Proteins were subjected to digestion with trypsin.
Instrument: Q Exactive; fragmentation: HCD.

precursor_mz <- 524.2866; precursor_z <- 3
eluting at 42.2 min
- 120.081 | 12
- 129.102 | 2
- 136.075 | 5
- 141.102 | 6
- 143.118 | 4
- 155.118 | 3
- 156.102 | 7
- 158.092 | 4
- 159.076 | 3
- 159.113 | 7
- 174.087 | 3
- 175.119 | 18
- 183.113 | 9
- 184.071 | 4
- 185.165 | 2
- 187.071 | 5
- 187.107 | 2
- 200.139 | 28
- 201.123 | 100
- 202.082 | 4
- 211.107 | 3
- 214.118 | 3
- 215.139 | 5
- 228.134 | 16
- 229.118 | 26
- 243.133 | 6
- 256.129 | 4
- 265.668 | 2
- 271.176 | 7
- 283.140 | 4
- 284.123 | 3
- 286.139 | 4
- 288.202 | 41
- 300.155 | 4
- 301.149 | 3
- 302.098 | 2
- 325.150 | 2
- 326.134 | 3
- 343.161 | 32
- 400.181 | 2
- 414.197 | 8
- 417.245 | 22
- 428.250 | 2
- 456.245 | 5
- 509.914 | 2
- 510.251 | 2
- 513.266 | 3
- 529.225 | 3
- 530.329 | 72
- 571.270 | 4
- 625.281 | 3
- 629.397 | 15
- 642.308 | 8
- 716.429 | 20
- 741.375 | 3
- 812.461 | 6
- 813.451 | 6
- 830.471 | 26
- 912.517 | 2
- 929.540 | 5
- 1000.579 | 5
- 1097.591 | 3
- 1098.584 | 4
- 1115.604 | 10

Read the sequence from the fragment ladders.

Precursor m/z 524.2866, charge 3+, neutral mass 1569.838 Da.

y ladder, read from the C-terminal end, beginning with water plus a proton (19.018):
y1 175.119: +156.101 = R
y2 288.202: +113.083 = L/I
y3 417.245: +129.043 = E
y4 530.329: +113.084 = L/I
y5 629.397: +99.068 = V
y6 716.429: +87.032 = S
y7 830.471: +114.042 = N
y8 929.540: +99.069 = V
y9 1000.579: +71.039 = A
y10 1115.604: +115.025 = D
Gap from the last y ion to MH+: 455.24 = residues left unassigned

Take a proton (1.007) as the start and read the b series from the N-terminus:
b2 229.118: +228.111 = perhaps D + L/I, or E + V, or M + P (order unknown)
b3 343.161: +114.043 = N
b4 456.245: +113.084 = L/I
b5 571.270: +115.025 = D
b6 642.308: +71.038 = A
b7 741.375: +99.067 = V

So far the sequence reads [228.111 Da]NLDAVNSVLELR, with masses in place of the unread parts. Each L may be isoleucine.

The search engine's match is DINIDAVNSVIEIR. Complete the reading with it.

The gap of 228.111 is DI, calculated 228.111.
Calculated mass 1569.836 Da; observed 1569.838 Da.

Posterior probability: 0.99
Ions assigned:
201.123,a(2)
530.329,y(4)
288.202,y(2)
343.161,b(3)
200.139,int. IN-CO
229.118,b(2)
830.471,y(7)
417.245,y(3)
716.429,y(6)
175.119,y(1)
228.134,int. IN
629.397,y(5)
1115.604,y(10)
642.308,b(6)
414.197,int. NIDA
271.176,y(2)-NH3
159.113,int. SV-CO
812.461,y(7)-H2O
243.133,int. IE
813.451,y(7)-NH3
929.540,y(8)
1000.579,y(9)
187.071,int. DA
215.139,int. IE-CO
456.245,b(4)
158.092,y(1)-NH3
300.155,int. IDA
202.082,int. NS
283.140,int. VNS-H2O
286.139,int. DAV
1098.584,y(10)-NH3
571.270,b(5)
184.071,int. NS-H2O
625.281,b(6)-NH3
326.134,b(3)-NH3
301.149,int. VNS
214.118,int. VN
1097.591,y(10)-H2O
174.087,int. NS-CO
211.107,b(2)-H2O
159.076,int. DA-CO
741.375,b(7)
265.668,y(4)^2
325.150,b(3)-H2O
912.517,y(8)-NH3
187.107,int. SV
428.250,a(4)
400.181,int. DAVN